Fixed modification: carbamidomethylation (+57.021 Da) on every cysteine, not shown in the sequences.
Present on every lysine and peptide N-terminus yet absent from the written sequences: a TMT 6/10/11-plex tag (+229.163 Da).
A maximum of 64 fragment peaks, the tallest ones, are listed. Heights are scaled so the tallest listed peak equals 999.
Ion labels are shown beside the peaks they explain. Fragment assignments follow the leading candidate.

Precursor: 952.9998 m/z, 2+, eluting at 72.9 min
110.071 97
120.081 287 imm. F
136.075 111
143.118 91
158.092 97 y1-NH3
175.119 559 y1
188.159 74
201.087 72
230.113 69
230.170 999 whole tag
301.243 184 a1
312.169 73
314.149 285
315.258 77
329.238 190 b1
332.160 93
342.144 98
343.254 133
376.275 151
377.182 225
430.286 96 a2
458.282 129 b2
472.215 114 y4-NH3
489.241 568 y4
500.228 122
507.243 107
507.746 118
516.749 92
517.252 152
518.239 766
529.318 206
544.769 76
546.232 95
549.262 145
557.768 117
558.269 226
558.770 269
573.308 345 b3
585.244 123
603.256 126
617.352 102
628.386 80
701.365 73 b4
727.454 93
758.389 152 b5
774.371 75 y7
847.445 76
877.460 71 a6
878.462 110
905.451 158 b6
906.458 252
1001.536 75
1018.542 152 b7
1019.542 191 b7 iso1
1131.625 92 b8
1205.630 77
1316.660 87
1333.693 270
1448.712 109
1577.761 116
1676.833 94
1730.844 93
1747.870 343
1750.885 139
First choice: VEDQGFLIAVDNAER
Confidence in the match: confident
Close rivals: nothing close
Mods: only the fixed ones | Chemical formula: C80[13C]4H134N21[15N]O28 | Calculated mass: 1903.9842 Da | Precursor error: +0.4 ppm | Matched intensity: 41% | Backbone bonds with an ion: 10 of 14 | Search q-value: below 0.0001 | Source protein: Origin recognition complex subunit 5 (Orc5, Q24169) | Organism: Drosophila melanogaster | Stretches of unproven order: A9-D11, N12-E14

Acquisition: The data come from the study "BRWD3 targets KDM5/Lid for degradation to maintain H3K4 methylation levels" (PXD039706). Sample from Drosophila melanogaster. The sample: material: embryos; time: 18-24 h after egg laying; extract: anti-HA immunoprecipitation; mixed conditions: BRWD3-HA IP and Oregon-R control IP, 3 replicates each. Enzyme: trypsin. Instrument: Orbitrap Fusion (fragmentation by HCD).